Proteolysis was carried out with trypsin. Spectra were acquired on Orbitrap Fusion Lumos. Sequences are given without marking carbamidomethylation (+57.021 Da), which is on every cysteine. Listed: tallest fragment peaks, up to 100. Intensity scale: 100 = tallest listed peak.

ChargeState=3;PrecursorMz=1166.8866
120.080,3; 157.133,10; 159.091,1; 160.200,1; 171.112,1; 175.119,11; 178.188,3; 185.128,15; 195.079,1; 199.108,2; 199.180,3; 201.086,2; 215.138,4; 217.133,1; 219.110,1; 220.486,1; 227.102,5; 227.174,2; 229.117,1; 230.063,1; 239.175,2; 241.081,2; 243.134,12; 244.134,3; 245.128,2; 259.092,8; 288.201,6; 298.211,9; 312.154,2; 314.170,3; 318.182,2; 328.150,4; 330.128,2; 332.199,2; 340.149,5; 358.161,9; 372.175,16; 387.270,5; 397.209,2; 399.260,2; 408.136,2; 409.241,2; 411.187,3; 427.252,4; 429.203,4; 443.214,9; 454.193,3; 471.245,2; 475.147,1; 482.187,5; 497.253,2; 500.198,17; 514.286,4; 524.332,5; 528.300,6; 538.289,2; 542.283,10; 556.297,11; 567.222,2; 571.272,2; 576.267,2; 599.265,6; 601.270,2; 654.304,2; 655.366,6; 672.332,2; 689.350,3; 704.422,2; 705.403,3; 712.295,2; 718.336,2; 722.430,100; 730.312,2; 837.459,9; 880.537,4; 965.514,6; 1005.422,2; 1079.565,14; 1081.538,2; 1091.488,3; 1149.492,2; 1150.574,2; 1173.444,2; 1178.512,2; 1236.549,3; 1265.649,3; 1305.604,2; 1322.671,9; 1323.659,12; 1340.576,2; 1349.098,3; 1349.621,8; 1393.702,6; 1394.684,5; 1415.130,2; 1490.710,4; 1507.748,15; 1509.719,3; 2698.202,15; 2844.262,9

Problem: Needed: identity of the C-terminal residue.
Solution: The residue is arginine (R).

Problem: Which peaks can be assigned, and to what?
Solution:
175.119 y1
288.201 y2
387.270 y3
524.332 y4
722.430 y6
837.459 y7
965.514 y8
1079.565 y9
1265.649 y10
1322.671 y11
1393.702 y12
1507.748 y13
1349.098 y24^2+
2844.262 y25
185.128 b2
298.211 b3
427.252 b4
556.297 b5
655.366 b6
704.422 y6-H2O
705.403 y6-NH3
1490.710 y13-NH3
1340.576 y24-NH3^2+
409.241 b4-H2O
538.289 b5-H2O
157.133 a2
399.260 a4
528.300 a5
171.112 int(PT-CO)
199.108 int(PT)
199.180 int(LI-CO)
215.138 int(IE-CO)
217.133 int(FP-CO)
227.102 int(PE)
227.174 int(LI)
229.117 int(EV)
241.081 int(EE-H2O)
243.134 int(IE)
245.128 int(FP)
259.092 int(EE)
328.150 int(PET)
340.149 int(EEV-H2O)
358.161 int(EEV)
372.175 int(IEE)
471.245 int(IEEV)
500.198 int(PETGD)
599.265 int(PETGDV)
120.080 imm. F
159.091 imm. W

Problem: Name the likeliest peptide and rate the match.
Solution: ALIEEVFPETGDVMCNSVNAGWNQDPTHVIR, 99%